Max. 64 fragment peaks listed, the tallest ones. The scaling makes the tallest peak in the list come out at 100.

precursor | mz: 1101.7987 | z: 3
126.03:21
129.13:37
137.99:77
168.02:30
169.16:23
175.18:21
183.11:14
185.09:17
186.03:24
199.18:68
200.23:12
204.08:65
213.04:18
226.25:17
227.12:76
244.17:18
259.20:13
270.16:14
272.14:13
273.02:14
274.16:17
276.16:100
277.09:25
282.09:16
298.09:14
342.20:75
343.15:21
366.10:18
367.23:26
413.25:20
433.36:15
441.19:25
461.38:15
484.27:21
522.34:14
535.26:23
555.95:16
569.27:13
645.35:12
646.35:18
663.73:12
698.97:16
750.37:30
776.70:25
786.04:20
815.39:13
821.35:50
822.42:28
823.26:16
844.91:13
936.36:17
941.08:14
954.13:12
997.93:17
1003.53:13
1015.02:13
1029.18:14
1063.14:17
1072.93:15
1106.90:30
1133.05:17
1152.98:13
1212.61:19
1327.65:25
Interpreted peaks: 175.18 (y1), 199.18 (a2), 227.12 (b2), 270.16 (a3), 276.16 (y2), 298.09 (b3), 535.26 (y5), 645.35 (y6-H2O), 750.37 (y7), 776.70 (b14-H3PO4²⁺ or y14²⁺), 821.35 (y8), 822.42 (y8 M+1), 936.36 (y9), 997.93 (b18-H3PO4²⁺), 1106.90 (y20-H3PO4²⁺), 1212.61 (y11), 1327.65 (y12)
Peptide call: LLAPEDVKQS(ph)PDEFCHSDFEDASQGSDTR 75%; else LLAPEDVKQSPDEFCHS(ph)DFEDASQGSDTR 20%
The fragments leave the site open.
Protein: BTB/POZ domain-containing protein KCTD16 (Kctd16, Q5DTY9) | Organism: Mus musculus | Precursor neutral mass: 3302.374 Da

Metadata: The origin of the sample is Mus musculus. Acquisition instrument: Orbitrap Fusion Lumos. Fragment tolerance: 0.5 m/z.